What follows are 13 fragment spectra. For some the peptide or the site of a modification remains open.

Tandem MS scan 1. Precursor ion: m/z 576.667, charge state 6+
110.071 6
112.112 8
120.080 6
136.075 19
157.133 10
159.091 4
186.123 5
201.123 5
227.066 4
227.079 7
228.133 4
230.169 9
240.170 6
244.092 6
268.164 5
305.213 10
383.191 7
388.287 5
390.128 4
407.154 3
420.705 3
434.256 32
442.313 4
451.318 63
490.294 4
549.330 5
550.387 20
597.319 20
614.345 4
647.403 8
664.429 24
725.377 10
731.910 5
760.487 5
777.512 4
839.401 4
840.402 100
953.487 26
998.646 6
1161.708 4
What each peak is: 136.075 imm Y, 228.133 int(LN), 244.092 int(QD), 305.213 tag ion, 407.154 int(YQD), 434.256 b1, 451.318 y1, 597.319 b2, 725.377 b3, 840.402 b4, 953.487 b5
Peptide: (tmtpro)-EYQDLLNVK(tmtpro)M(ox)ALDIEIATYRK(tmtpro)
ID confidence: 0.90
Next best: none

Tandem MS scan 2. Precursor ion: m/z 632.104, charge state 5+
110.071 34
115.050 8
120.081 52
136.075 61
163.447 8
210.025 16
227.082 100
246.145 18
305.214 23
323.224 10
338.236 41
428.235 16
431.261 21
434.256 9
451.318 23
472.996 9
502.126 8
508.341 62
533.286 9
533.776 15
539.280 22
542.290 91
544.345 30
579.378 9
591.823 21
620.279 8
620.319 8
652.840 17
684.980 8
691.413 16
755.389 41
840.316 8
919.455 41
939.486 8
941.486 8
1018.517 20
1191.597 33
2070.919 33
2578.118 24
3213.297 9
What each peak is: 305.214 tag ion, 434.256 b1, 451.318 y1, 508.341 y2, 579.378 y3, 2578.118 b22
Peptide: (tmtpro)-EGDEVGAGITDDNEDENSANQIAGK(tmtpro)
ID confidence: 0.60
Next best: none

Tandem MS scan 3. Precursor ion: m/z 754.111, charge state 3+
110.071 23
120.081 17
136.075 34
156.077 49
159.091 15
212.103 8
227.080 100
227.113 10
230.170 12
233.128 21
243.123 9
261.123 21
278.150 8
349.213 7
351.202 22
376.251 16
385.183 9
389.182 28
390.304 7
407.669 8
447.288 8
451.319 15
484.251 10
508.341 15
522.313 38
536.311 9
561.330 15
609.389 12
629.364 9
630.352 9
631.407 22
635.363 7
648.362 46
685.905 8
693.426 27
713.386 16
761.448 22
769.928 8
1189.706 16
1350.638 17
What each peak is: 376.251 b1, 451.319 y1, 536.311 b7²⁺, 609.389 y3, 635.363 b9²⁺, 769.928 b12²⁺, 1189.706 y9
Peptide: (tmtpro)-ALEEPRATPPATLASK(tmtpro)
ID confidence: 0.90
Next best: none

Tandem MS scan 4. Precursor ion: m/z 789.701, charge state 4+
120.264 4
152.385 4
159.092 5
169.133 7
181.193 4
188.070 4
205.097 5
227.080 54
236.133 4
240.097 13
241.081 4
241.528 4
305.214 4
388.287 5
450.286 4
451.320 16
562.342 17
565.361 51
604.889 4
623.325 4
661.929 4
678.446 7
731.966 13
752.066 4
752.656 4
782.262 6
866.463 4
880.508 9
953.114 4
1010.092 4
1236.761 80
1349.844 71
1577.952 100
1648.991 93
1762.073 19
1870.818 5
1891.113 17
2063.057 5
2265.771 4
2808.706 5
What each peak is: 305.214 tag ion, 451.320 y1, 562.342 b5²⁺, 565.361 y2, 678.446 y3, 731.966 b8²⁺, 880.508 y5, 1010.092 b13²⁺, 1236.761 b6, 1349.844 b7, 1577.952 b9, 1648.991 b10, 1762.073 b11, 1891.113 b12
Peptide: (tmtpro)-K(tmtpro)TPMGIILDALEQQEDSINK(tmtpro)
ID confidence: 0.99
Next best: none

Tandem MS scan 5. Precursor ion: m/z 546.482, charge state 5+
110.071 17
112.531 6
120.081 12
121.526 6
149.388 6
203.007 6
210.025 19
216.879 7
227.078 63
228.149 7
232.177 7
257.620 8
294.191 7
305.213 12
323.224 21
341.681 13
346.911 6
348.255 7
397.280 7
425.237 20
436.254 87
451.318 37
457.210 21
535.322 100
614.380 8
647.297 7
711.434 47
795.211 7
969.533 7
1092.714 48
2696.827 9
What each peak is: 110.071 imm H, 120.081 imm F, 305.213 tag ion, 436.254 b1, 451.318 y1, 535.322 b2, 614.380 y2, 711.434 y3
Peptide: (tmtpro)-MVM(ox)PGGIDVHTHFQM(ox)PYK(tmtpro)
ID confidence: 0.90
Next best: none

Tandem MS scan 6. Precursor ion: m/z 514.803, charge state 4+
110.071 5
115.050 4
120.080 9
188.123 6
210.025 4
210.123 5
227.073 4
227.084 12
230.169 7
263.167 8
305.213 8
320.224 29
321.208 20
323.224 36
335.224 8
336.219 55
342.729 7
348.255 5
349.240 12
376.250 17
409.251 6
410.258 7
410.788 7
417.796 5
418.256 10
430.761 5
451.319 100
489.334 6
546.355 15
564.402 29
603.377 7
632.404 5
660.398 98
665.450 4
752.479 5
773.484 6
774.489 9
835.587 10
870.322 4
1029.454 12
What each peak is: 115.050 int(GG), 305.213 tag ion, 348.255 a1, 376.250 b1, 451.319 y1, 489.334 b2, 546.355 b3, 564.402 y2, 603.377 b4, 632.404 a5, 660.398 b5, 665.450 y3, 752.479 y4, 773.484 b6
Peptide: (tmtpro)-AIGGGLSSVGGGSSTIK(tmtpro)
ID confidence: 0.99
Next best: none

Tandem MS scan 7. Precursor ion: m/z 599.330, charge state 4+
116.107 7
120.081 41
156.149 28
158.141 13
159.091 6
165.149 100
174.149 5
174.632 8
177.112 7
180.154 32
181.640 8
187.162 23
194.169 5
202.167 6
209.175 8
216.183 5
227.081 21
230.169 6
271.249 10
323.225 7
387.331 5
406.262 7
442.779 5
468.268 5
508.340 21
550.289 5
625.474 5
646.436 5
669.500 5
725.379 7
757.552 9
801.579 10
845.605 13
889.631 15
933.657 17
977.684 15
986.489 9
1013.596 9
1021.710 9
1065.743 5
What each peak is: 120.081 imm F, 406.262 b1, 508.340 y2, 725.379 b4, 986.489 b6
Peptide: (tmtpro)-TGFDFNIM(ox)VVGQSGLGK(tmtpro)
ID confidence: 0.90
Next best: none

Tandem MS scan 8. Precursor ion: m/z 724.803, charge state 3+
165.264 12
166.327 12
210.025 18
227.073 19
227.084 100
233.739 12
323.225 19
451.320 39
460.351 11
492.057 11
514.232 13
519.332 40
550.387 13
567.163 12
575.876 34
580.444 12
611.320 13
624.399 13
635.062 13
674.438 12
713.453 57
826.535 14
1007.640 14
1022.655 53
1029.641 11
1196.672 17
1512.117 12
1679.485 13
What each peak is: 451.320 y1, 519.332 b4²⁺, 550.387 y2, 575.876 b5²⁺, 624.399 b6²⁺, 713.453 y3, 826.535 y4, 1022.655 y6
Peptide: (tmtpro)-AK(tmtpro)QTLPVIYVK(tmtpro)
ID confidence: 0.99
Next best: none

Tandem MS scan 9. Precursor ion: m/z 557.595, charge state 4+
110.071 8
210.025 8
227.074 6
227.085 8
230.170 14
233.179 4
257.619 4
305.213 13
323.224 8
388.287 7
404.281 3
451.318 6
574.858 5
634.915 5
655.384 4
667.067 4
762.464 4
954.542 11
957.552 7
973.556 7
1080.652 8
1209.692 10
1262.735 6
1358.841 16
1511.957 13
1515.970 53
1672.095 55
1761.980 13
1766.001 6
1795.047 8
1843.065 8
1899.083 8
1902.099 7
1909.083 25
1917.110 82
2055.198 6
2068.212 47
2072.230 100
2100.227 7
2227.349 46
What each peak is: 305.213 tag ion, 451.318 y1, 1080.652 b4, 1209.692 b5, 1262.735 y8, 2227.349 p
Peptide: (tmtpro)-LK(tmtpro)DDEVAQLRK(tmtpro)
ID confidence: 0.90
Next best: none

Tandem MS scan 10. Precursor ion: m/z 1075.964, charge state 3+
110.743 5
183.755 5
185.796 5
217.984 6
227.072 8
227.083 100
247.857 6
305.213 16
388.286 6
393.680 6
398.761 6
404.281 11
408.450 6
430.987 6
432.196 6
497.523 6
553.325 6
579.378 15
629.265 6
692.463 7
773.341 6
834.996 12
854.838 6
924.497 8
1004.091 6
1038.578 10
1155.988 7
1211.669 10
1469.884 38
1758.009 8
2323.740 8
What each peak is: 305.213 tag ion, 404.281 b1, 579.378 y2, 692.463 y3, 924.497 b5, 1469.884 b7
Peptide: (tmtpro)-VYVEELK(tmtpro)PTPEGDLEILLQK(tmtpro)
ID confidence: 0.90
Next best: none

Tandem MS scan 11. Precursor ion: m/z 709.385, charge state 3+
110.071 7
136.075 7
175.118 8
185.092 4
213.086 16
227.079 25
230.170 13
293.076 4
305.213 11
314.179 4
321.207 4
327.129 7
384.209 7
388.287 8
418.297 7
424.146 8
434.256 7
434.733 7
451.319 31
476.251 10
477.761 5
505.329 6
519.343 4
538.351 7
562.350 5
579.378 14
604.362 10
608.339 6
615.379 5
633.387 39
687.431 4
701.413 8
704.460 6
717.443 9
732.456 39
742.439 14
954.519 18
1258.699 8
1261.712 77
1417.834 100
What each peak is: 136.075 imm Y, 305.213 tag ion, 327.129 int(PDN), 418.297 b1, 451.319 y1, 477.761 y5²⁺, 505.329 b2, 562.350 y2-NH3, 579.378 y2, 615.379 b3-H2O, 633.387 b3, 704.460 a4, 732.456 b4, 742.439 y3, 954.519 y5
Peptide: (tmtpro)-LSQVPDNNPDYQK(tmtpro)
ID confidence: 0.99
Next best: none

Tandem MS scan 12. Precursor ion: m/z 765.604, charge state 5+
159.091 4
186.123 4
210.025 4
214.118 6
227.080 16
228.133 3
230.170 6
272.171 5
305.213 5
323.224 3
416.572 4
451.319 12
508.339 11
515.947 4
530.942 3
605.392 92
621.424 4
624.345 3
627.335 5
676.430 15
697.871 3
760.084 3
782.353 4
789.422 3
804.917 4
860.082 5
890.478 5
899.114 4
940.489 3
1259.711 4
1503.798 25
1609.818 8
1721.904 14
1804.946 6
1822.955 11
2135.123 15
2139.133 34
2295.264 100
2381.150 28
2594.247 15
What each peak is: 186.123 int(VN-CO), 214.118 int(VN), 228.133 int(IN), 305.213 tag ion, 451.319 y1, 508.339 y2, 605.392 y3, 627.335 b11³⁺, 676.430 y4, 804.917 b8²⁺, 940.489 b11²⁺, 1721.904 b9, 1804.946 b10-H2O, 1822.955 b10, 2381.150 b16, 2594.247 b18
Peptide: (tmtpro)-NHK(tmtpro)EEM(ox)SQLTGQNSGDVNVEINVAPGK(tmtpro)
ID confidence: 0.90
Next best: none

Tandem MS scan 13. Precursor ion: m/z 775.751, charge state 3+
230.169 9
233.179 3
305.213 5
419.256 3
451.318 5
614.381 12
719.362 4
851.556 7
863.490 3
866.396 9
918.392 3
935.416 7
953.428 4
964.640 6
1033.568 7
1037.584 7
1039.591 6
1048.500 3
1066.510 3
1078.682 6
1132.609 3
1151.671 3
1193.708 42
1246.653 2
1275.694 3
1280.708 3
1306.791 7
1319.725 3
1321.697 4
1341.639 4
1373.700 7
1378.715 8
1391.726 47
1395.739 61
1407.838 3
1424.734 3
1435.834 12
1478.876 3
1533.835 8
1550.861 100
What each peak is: 305.213 tag ion, 451.318 y1, 614.381 y2, 719.362 b5, 866.396 b6, 935.416 b7-H2O, 953.428 b7, 1048.500 b8-H2O, 1066.510 b8, 1341.639 b10
Peptide: (tmtpro)-DAGGNM(ox)SIQFLGTVYK(tmtpro)
ID confidence: 0.90
Next best: none

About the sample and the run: Source species: Rattus norvegicus. The enzyme used for digestion was trypsin. Mass spectrometer: Orbitrap Exploris 480. Note that fragments of known charge are reported as if singly charged.